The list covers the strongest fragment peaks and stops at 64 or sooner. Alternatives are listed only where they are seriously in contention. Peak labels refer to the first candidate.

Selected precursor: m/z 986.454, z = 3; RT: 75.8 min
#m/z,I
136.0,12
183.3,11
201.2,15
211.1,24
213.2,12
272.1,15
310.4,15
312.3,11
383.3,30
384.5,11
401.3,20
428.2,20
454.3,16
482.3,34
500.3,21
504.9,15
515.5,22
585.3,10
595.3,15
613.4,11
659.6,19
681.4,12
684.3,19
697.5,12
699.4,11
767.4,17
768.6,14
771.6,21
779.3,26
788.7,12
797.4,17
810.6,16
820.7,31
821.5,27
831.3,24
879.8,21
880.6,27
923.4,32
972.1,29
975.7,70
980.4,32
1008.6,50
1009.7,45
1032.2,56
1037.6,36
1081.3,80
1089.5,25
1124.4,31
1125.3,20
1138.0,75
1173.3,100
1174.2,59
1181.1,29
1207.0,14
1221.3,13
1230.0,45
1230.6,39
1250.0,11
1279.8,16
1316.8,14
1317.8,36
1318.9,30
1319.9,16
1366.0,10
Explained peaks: 515.5: y5, 779.3: y7, 879.8: y17^2, 923.4: y18^2, 1037.6: y20^2, 1081.3: y21^2, 1230.0: y24^2, 500.3: b5, 613.4: b6, 684.3: b7, 797.4: b8, 681.4: y7-H3PO4, 1032.2: y21-H3PO4^2, 211.1: b2-H2O, 482.3: b5-H2O, 595.3: b6-H2O, 585.3: a6, 201.2: a2 or b4^2, 401.3: b4 or y4-NH3, 831.3: y16^2 or y17-H3PO4^2, 1173.3: y23^2 or b24-H3PO4^2
Peptide call: EVGDVIALSDISPSGAADHSQEPS[Phospho]PVGSR
Chance of being right: 75%
Could also be: EVGDVIALSDISPSGAADHS[Phospho]QEPSPVGSR (15%)
The fragments leave the site open.
Species: Mus musculus

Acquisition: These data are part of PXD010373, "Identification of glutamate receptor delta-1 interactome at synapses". The sample comes from Mus musculus. Conditions of this sample: strain: Swiss; material: brain synaptic membrane fraction; time: postnatal day 15; extract: immunoprecipitation, on-bead tryptic digest. enzyme=trypsin. Acquired on Orbitrap Fusion Lumos with HCD. Fragment m/z values are accurate only to about 0.5.